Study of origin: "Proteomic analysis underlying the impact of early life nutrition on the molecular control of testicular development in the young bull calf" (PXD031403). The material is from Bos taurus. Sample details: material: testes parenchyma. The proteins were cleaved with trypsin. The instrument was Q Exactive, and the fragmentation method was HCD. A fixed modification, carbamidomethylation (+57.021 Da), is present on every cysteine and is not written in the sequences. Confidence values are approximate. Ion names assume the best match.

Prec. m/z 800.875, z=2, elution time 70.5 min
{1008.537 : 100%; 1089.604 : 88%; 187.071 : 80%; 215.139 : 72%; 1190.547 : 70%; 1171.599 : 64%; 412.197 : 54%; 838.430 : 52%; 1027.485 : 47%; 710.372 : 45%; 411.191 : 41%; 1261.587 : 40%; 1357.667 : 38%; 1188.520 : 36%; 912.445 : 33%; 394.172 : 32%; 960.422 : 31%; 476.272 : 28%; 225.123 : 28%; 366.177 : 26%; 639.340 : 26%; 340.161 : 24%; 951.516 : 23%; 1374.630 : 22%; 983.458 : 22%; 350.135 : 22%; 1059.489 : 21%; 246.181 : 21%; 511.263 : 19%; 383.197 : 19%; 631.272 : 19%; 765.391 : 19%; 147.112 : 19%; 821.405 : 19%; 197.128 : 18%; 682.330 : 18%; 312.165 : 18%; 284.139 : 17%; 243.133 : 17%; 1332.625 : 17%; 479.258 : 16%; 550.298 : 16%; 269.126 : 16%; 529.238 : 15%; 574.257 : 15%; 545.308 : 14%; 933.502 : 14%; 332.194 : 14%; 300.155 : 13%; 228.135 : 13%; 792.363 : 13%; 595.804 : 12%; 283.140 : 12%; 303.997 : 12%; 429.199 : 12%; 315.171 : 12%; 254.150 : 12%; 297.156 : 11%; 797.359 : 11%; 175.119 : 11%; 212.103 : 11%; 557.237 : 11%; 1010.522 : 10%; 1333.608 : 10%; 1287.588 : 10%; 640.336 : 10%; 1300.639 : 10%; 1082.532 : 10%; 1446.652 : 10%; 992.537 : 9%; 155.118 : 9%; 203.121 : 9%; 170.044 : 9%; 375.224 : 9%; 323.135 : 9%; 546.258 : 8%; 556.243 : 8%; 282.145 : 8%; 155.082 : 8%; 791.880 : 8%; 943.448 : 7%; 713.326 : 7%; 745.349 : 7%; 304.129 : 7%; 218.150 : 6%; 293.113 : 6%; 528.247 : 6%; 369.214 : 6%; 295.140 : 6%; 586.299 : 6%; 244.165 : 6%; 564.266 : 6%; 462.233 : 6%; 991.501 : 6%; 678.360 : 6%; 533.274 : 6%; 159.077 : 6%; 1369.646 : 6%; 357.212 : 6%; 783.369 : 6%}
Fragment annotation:
147.112  y(1) +K
218.150  y(2) +A
332.194  y(3) +N
479.258  y(4) +F
550.298  y(5) +A
678.360  y(6) +Q
765.391  y(7) +S
383.197  y(7)^2+
912.445  y(8) +F
1027.485  y(9) +D
1190.547  y(10) +Y
1261.587  y(11) +A
1332.625  y(12) +A
1446.652  y(13) +N
155.082  b(2) +GP
269.126  b(3) +N
340.161  b(4) +A
411.191  b(5) +A
574.257  b(6) +Y
315.171  y(3)-NH3
462.233  y(4)-NH3
533.274  y(5)-NH3
323.135  b(4)-NH3
394.172  b(5)-NH3
556.243  b(6)-H2O
557.237  b(6)-NH3
312.165  a(4)
791.880  precursor-H2O^2+
792.363  precursor-NH3^2+
283.140  PNA internal
350.135  AYD internal
Suggested sequence: GPNAAYDFSQAFNAK
How sure: very strong, 99%
Formula: C72H101N19O23
Matched intensity: 30%
Bond coverage: 13 of 14
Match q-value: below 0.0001
Source protein: MAGE family member D1 (MAGED1, A0ABI0NRF0)
Residues: 112-126
Species: Bos taurus
Stretches of unproven order: G1-P2
Apparently also in the isolation window: ELGEYGLQAYTEVK (2+), giving b(2) 243.133, y(2) 246.181, b(3) 300.155, y(3) 375.224, b(4) 429.199, y(4) 476.272, y(6) 710.372, y(7) 838.430, y(8) 951.516, y(9) 1008.537, y(10) 1171.599, y(11) 1300.639, y(12) 1357.667